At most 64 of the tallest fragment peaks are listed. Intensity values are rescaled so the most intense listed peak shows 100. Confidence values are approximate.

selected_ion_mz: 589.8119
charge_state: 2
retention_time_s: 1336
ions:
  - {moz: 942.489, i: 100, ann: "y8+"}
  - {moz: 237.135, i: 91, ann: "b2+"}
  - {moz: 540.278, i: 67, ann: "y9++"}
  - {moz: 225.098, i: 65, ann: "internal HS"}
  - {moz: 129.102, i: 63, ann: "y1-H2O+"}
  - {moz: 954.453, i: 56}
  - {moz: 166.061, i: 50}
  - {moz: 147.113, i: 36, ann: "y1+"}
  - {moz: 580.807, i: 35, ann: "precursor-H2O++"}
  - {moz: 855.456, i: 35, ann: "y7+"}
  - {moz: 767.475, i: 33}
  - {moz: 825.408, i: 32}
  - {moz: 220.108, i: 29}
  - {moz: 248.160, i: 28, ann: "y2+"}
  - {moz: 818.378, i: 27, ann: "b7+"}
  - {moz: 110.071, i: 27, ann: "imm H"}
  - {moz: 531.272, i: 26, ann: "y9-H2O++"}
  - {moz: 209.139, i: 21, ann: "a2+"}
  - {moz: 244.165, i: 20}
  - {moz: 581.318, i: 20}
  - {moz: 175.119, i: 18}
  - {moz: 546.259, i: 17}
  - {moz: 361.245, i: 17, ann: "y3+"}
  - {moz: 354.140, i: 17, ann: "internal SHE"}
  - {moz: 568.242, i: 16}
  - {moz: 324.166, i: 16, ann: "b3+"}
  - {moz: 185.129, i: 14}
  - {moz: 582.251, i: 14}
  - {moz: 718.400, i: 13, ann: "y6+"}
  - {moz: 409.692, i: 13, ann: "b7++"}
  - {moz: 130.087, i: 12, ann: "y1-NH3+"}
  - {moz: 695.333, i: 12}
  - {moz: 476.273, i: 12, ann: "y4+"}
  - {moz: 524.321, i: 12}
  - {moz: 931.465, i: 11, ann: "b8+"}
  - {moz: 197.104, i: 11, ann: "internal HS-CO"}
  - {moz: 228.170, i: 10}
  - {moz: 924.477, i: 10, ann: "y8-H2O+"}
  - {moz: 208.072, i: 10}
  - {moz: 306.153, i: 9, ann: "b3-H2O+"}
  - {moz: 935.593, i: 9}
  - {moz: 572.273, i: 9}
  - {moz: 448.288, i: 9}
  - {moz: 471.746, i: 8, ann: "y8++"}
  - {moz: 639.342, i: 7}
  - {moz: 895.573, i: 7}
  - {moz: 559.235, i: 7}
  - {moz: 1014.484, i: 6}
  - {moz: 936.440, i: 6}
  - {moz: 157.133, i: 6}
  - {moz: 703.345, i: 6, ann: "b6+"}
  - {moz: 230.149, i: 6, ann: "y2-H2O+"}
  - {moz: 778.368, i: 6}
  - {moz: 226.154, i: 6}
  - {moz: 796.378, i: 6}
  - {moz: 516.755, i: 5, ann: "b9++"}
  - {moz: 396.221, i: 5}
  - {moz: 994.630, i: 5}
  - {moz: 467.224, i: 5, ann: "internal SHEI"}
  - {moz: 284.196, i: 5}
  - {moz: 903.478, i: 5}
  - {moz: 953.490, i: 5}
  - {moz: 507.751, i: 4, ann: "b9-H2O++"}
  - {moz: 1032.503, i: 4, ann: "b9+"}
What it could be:
- VHSHEIDLTK, probability 0.99
Mods: none; Elemental formula: C51H83N15O17; Calculated mass: 1177.6091 Da; Matched intensity: 63%; From protein: Phospholipid-transporting ATPase (Atp11c, D3ZFC5); Protein positions: 573-582; Species: Rattus norvegicus; Precursor neutral mass: 1177.609 Da; Residues whose order the peaks leave open: E5-I6

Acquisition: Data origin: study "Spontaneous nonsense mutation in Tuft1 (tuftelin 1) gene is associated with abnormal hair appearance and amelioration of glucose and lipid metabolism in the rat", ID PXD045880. The material is from Rattus norvegicus. Recorded for this sample: strain: BXH6 recombinant inbred; material: liver; genotype: wild type. Proteolytic enzyme: trypsin. Acquisition details: instrument Orbitrap Exploris 480, fragmentation HCD.